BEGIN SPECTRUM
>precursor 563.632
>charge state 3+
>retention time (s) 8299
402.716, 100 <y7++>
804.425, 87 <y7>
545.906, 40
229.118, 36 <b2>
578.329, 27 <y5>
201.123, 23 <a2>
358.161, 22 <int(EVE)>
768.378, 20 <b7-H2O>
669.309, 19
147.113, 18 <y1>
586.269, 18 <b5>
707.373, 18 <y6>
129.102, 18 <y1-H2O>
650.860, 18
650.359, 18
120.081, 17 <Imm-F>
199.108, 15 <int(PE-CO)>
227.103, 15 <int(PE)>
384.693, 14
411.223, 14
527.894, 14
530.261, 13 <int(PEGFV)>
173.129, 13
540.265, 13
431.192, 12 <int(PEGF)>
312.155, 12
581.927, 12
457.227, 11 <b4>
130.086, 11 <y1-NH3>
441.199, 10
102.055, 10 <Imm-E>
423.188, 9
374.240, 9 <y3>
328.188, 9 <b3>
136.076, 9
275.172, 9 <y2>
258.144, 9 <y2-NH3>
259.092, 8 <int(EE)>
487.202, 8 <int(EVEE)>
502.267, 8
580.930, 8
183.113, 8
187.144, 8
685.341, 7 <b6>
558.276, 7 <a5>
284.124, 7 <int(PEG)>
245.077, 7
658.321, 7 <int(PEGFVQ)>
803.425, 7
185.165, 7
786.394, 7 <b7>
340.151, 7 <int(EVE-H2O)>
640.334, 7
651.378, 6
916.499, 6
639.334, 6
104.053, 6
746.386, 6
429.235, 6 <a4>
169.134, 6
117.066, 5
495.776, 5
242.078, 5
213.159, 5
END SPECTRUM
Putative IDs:
#1 VEVEEVTVPEGFVQK: 99%
PTMs: none
Elemental formula: C76H121N17O26
Explained intensity: 64%
Bonds covered: 12 of 14
Precursor neutral mass: 1687.874 Da

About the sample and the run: The sample is from Homo sapiens. Experimental condition: material: colorectal tissue, microdissected cells (FFPE); clinical group: adenoma. Digested with trypsin. The spectra were recorded with HCD fragmentation.